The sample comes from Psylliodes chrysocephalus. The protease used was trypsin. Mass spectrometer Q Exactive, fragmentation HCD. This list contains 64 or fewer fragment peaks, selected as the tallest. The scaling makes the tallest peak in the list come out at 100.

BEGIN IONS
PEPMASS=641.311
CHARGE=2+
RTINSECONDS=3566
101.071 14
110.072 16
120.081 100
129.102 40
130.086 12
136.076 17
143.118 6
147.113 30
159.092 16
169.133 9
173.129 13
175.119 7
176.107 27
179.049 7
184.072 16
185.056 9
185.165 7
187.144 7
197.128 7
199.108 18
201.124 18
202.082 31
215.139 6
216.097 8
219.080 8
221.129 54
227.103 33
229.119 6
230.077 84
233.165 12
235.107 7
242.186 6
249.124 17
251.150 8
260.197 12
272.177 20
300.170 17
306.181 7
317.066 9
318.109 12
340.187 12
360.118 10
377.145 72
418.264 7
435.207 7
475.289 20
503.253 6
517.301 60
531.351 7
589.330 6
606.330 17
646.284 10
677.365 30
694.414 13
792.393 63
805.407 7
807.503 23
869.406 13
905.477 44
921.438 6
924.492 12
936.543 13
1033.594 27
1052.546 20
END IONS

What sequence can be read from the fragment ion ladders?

Taking the precursor at m/z 641.311 with its charge of 2+, we get a neutral mass of 1280.607 Da.

y-ion series, C-terminus onward, starting at 19.018 (water plus a proton):
y1 147.113: +128.095 = K
y2 260.197: +113.084 = L/I
y4 475.289: +215.092 = a gap that may be N + T, or Q + S (this step gives no order)
y5 606.330: +131.041 = M
y6 677.365: +71.035 = A
y7 792.393: +115.028 = D
y8 905.477: +113.084 = L/I
y9 1052.546: +147.069 = F
How far from the last y ion to MH+? 229.07 = a gap that may be D + N (this step gives no order)

b series from the N-terminal end, starting value H+ (1.007):
b2 230.077: +229.070 = a gap that may be D + N (this step gives no order)
b3 377.145: +147.068 = F

These singly charged ions give only part of the sequence: [229.070 Da]FLDAM[215.092 Da]LK. Leu and Ile weigh the same, so both are written L.

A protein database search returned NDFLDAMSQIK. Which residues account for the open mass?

229.070: ND, 229.070 by calculation
215.092: SQ, 215.091 by calculation
The peptide's calculated mass is 1280.607 Da.

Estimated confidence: 0.99
Marked peaks:
imm Q: 101.071
imm F: 120.081
y1-H2O: 129.102
y1-NH3: 130.086
y1: 147.113
int(LD-CO): 201.124
a2: 202.082
int(SQ): 216.097
int(MS): 219.080
int(LD): 229.119
b2: 230.077
y2-H2O: 242.186
y2: 260.197
b3-NH3: 360.118
b3: 377.145
y4: 475.289
y5: 606.330
y6: 677.365
y7: 792.393
y8: 905.477
y9: 1052.546